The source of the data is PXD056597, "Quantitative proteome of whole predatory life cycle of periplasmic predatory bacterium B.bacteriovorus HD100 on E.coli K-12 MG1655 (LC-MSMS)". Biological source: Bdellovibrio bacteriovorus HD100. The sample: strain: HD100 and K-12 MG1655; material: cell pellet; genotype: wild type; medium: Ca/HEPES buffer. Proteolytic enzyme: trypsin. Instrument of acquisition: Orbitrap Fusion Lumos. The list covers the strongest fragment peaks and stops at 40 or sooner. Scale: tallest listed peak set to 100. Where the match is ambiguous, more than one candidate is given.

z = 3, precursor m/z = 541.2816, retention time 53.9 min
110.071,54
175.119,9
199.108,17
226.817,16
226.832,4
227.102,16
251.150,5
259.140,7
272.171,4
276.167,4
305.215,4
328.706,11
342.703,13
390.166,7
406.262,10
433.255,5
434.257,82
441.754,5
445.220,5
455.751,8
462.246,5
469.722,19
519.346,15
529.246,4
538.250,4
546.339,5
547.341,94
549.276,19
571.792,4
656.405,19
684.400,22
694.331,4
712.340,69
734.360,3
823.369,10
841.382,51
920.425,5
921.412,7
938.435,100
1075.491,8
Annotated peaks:
y_1 +R	175.119
y_2 +T	276.167
y_3 +W	462.246
y_4 +S	549.276
y_5 +Y	712.340
y_6 +E	841.382
y_7 +P	938.435
y_7++	469.722
y_8 +H	1075.491
y_8++	538.250
b_1 +(+304.21)-E	434.257
b_2 +L	547.341
b_3 +H	684.400
b_3++	342.703
b_5++ +PE	455.751
y_2-NH3	259.140
y_3-NH3	445.220
y_5-H2O	694.331
y_6-H2O	823.369
y_7-H2O	920.425
y_7-NH3	921.412
y_8-H2O++	529.246
b_7-H2O++	571.792
a_1	406.262
a_2	519.346
a_3	656.405
internal PE-CO	199.108
internal PE	227.102
internal LH	251.150
internal PEY	390.166
Imm-H	110.071
tag ion	305.215
Sequence: (+304.21)-ELHPEYSWTR (very strong)
Chemical formula: C68[13C]7H109N17[15N]2O21; Matched intensity: 93%; Backbone bonds with an ion: 9 of 9; Neutral mass: 1620.823 Da; Residues whose order the peaks leave open: none